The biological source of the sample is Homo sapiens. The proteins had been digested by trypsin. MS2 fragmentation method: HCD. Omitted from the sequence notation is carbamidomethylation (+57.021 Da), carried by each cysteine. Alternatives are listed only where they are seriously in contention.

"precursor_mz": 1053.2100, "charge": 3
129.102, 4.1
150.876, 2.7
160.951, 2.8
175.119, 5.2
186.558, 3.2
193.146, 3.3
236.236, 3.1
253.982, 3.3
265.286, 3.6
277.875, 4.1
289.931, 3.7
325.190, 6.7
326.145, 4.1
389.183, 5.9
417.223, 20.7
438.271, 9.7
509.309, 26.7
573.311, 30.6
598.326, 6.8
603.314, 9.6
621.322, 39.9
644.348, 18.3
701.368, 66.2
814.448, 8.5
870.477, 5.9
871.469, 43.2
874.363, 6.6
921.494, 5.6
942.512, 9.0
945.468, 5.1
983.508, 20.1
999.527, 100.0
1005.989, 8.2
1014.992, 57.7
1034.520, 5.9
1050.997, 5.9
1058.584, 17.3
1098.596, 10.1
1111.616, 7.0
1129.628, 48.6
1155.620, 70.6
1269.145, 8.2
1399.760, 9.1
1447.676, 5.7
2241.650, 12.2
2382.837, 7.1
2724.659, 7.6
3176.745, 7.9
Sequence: DKYTLPGGLLAPGGNSM(ox)ASGVGVGAGLGAGVNQR
Confidence: highly likely
Modifications: oxidation on M17; Calculated mass: 3156.5986 Da; Mass error: +3.0 ppm; Intensity explained: 80%; Cleavages seen: 14 of 33; Neutral mass: 3156.608 Da
Peaks accounted for:
175.119  y1
417.223  y3
573.311  y5
644.348  y6
701.368  y7
814.448  y8
871.469  y9
942.512  y10
999.527  y11
1098.596  y12
1155.620  y13
1014.992  y23^2
1269.145  y29^2
621.322  b5
1058.584  b10
1129.628  b11
1005.989  y23-18^2
389.183  b3-18
603.314  b5-18
1111.616  b11-18
326.145  PGGN internal
438.271  PGGLL internal
509.309  PGGLLA internal